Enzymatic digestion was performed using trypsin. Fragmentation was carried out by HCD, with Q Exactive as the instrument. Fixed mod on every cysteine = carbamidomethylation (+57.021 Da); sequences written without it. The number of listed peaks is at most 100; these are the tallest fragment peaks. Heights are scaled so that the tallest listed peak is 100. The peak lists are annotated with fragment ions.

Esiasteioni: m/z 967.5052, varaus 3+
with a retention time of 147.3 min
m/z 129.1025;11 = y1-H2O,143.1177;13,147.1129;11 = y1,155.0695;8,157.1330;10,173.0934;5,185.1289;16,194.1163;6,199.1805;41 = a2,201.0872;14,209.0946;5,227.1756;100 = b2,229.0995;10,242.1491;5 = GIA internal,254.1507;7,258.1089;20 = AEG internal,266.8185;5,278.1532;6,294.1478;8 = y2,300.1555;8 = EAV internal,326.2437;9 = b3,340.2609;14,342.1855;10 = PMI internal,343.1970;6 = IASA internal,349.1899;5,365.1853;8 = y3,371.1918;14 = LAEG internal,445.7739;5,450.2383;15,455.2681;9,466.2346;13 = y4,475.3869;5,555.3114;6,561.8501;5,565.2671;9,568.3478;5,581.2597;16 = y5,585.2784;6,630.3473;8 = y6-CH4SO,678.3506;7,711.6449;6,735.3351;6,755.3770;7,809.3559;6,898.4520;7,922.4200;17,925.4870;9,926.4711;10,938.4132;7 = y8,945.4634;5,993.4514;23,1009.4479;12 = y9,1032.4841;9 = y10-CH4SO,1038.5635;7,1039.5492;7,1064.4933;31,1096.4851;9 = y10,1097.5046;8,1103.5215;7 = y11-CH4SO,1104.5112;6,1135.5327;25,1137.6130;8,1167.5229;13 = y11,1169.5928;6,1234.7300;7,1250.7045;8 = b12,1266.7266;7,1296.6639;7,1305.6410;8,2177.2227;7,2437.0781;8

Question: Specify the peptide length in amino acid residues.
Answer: Peptide length = 28 residues.

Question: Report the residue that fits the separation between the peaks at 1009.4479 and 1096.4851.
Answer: The interval measures 87.0372 and matches serine (S), residue mass 87.0320.

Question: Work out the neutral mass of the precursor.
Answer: From (m/z − 1.00728) × 3 we get 2899.494 Da.

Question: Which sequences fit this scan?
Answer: ILVPMINEAVGILAEGIASAEDIDTAM(ox)K
Conf.: 0.98

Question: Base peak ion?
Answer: m/z 227.1756 = b2; the first 2 residues (IL), charge 1+.

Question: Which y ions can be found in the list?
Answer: y1, y2, y3, y4, y5, y8, y9, y10 and y11.